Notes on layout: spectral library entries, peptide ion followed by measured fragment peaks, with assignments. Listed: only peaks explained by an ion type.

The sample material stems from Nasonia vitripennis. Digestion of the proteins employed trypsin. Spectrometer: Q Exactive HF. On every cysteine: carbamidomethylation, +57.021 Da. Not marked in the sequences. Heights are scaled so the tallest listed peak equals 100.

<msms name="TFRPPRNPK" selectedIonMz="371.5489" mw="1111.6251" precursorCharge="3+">
<peak_mz>84.081 112.087 120.082 129.102 130.086 147.112 221.129 226.156 244.166 354.711 365.546 378.219 405.225 424.248 426.234 432.762 435.239 483.767 497.784 506.296 691.393 708.417</peak_mz>
<I>100 5 17 81 23 32 38 13 12 15 16 21 11 29 25 20 73 20 68 71 11 13</I>
<ann>"immonium K-NH3" "immonium R-NH3" "immonium F" "y1-H2O" "y1-NH3" "y1" "a2" "y2-H2O" "y2" "y6 2+" "precursor-H2O 3+" "b6 2+" "b3" "y7-NH3 2+" "b7-H2O 2+" "y7 2+" "b7 2+" "b8 2+" "y8-NH3 2+" "y8 2+" "y6-NH3" "y6"</ann>
</msms>
Confidence: confident, 99%